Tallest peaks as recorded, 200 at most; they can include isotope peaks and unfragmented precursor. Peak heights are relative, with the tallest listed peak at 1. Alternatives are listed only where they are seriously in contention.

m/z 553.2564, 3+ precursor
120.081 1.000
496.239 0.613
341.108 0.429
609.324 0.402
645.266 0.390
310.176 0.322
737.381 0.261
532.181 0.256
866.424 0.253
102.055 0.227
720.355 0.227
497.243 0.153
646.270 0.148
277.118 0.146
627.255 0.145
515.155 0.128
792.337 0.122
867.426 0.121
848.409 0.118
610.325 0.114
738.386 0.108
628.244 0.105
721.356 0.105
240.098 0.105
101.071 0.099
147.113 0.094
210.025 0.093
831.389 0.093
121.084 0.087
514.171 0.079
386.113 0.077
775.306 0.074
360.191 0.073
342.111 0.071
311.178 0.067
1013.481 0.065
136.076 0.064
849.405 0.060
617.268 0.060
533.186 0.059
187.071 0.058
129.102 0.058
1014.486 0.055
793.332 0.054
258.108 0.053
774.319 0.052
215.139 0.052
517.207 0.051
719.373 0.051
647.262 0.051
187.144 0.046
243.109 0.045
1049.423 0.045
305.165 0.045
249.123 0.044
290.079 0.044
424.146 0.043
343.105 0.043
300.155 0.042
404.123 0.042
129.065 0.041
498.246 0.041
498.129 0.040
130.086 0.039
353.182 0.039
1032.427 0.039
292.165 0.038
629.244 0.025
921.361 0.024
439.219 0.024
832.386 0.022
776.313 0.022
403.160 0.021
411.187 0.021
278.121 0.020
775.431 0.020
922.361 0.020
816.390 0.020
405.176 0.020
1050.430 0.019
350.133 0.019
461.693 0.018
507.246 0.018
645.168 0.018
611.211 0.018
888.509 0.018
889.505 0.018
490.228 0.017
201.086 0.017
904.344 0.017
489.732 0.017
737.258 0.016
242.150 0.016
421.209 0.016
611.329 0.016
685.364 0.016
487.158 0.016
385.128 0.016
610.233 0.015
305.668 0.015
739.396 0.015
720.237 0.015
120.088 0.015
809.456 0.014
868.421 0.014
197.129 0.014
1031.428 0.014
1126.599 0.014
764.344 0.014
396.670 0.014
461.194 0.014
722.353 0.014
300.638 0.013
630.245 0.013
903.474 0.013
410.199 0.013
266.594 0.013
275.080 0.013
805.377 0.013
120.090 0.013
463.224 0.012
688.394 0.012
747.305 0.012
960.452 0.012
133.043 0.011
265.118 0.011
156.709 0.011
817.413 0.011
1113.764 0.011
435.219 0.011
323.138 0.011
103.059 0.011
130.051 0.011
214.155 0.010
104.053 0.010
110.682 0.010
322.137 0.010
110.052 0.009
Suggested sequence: QNC[Carbamidomethyl]ELFEQLGEYK (99%)
Modifications: carbamidomethylation on C3
Chemical formula: C72H108N18O25S
Calculated mass: 1656.7454 Da
Mass error: +1.2 ppm
Share of listed intensity explained: 79%
Protein match: Albumin (ALB, P02768)
Residues: 414-426
Protein's organism: Homo sapiens
Neutral mass: 1656.747 Da
Residues the ladder does not order: Q1-N2, C3-E4
Explained peaks:
101.071  a1
102.055  imm. E
103.059  imm. E isotope
120.081  imm. F
121.084  imm. F isotope
129.102  y1-H2O
130.086  y1-NH3
133.043  imm. C(cam)
136.076  imm. Y
147.113  y1
187.071  internal GE
214.155  internal QL-CO
240.098  internal EQ-H2O
242.150  internal QL
243.109  b2
249.123  internal FE-CO
258.108  internal EQ
275.080  internal NC[Carbamidomethyl]
277.118  internal FE
278.121  internal FE isotope
290.079  internal C[Carbamidomethyl]E
292.165  y2-H2O
300.155  internal LGE
305.165  y5++
305.668  y5++ isotope
310.176  y2
311.178  y2 isotope
350.133  internal GEY
360.191  y6-H2O++
385.128  b3-H2O
386.113  b3-NH3
404.123  internal NC[Carbamidomethyl]E
405.176  internal FEQ
421.209  y3-H2O
439.219  y3
496.239  y4
497.243  y4 isotope
498.246  y4 2nd isotope
507.246  y8++
514.171  b4-H2O
515.155  b4-NH3
517.207  internal NC[Carbamidomethyl]EL
532.181  b4
533.186  b4 isotope
609.324  y5
610.325  y5 isotope
611.329  y5 2nd isotope
617.268  a5
627.255  b5-H2O
628.244  b5-NH3
629.244  b5-NH3 isotope
630.245  b5-NH3 2nd isotope
645.266  b5
646.270  b5 isotope
719.373  y6-H2O
720.355  y6-NH3
721.356  y6-NH3 isotope
737.381  y6
738.386  y6 isotope
739.396  y6 2nd isotope
774.319  b6-H2O
775.306  b6-NH3
776.313  b6-NH3 isotope
792.337  b6
848.409  y7-H2O
849.405  y7-H2O isotope
866.424  y7
867.426  y7 isotope
904.344  b7-NH3
1031.428  b8-H2O
1049.423  b8
1050.430  b8 isotope

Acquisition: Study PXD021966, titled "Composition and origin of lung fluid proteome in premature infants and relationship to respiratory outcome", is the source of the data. Species: Homo sapiens. Global proteomics of tracheal aspirate and plasma from intubated extremely premature infants with lung injury, to find the composition and origin of lung fluid proteins and candidate biomarkers of later respiratory outcome. This deposit contains tracheal aspirate and plasma runs from different infants. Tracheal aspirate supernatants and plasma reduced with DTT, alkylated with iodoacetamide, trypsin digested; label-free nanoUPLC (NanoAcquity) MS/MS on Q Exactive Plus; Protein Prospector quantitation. Sample conditions: material: tracheal aspirate; clinical group: intubated premature infant with lung injury. For digestion, trypsin was used. The method of fragmentation was HCD.